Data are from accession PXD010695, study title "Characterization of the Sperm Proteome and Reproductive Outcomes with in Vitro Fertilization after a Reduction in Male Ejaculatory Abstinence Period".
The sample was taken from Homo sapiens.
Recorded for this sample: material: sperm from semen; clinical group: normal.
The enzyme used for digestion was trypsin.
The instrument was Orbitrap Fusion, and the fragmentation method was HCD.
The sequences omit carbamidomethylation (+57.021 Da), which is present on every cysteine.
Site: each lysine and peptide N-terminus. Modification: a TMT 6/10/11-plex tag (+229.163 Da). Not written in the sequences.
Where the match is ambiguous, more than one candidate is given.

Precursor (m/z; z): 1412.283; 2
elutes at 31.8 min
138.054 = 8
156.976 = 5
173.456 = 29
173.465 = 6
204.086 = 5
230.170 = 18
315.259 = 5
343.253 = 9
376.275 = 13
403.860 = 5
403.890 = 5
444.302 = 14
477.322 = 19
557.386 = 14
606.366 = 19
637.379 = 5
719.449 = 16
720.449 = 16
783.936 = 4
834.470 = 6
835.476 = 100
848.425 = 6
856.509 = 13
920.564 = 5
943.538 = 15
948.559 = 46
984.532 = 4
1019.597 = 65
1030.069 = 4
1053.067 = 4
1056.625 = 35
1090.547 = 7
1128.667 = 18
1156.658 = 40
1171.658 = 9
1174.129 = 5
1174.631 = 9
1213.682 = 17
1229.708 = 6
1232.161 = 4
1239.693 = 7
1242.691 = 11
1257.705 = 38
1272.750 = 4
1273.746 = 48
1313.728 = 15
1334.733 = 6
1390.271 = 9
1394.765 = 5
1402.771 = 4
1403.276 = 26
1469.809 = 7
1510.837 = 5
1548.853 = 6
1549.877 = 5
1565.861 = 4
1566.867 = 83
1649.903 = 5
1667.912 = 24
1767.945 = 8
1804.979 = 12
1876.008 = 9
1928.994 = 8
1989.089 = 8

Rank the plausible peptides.
LTLYDIAHTPGVAADLSHIETK
How sure: confident, 99%

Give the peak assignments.
| m/z | ion |
|---|---|
| 376.28 | y1+ |
| 477.32 | y2+ |
| 606.37 | y3+ |
| 719.45 | y4+ |
| 856.51 | y5+ |
| 943.54 | y6+ |
| 1056.63 | y7+ |
| 1171.66 | y8+ |
| 1242.69 | y9+ |
| 1313.73 | y10+ |
| 1469.81 | y12+ |
| 1566.87 | y13+ |
| 783.94 | y13++ |
| 1667.91 | y14+ |
| 834.47 | y14++ |
| 1804.98 | y15+ |
| 1876.01 | y16+ |
| 1989.09 | y17+ |
| 343.25 | b1+ |
| 444.30 | b2+ |
| 557.39 | b3+ |
| 720.45 | b4+ |
| 835.48 | b5+ |
| 948.56 | b6+ |
| 1019.60 | b7+ |
| 1156.66 | b8+ |
| 1257.71 | b9+ |
| 1510.84 | b12+ |
| 1767.95 | b15+ |
| 984.53 | b17++ |
| 1053.07 | b18++ |
| 1174.13 | b20++ |
| 1548.85 | y13-H2O+ |
| 1649.90 | y14-H2O+ |
| 1232.16 | y21-H2O++ |
| 1239.69 | b9-H2O+ |
| 315.26 | a1+ |
| 920.56 | a6+ |
| 1128.67 | a8+ |
| 1229.71 | a9+ |
| 1403.28 | p-H2O++ |
| 230.17 | whole tag |
| 1174.63 | b20++ isotope |

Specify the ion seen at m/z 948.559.
That's b6+ at m/z 948.559, in other words the first 6 residues (LTLYDI), charge 1+.

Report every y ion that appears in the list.
y1, y2, y3, y4, y5, y6, y7, y8, y9, y10, y12, y13, y14, y15, y16 and y17.

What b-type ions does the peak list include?
b1, b2, b3, b4, b5, b6, b7, b8, b9, b12, b15, b17, b18 and b20.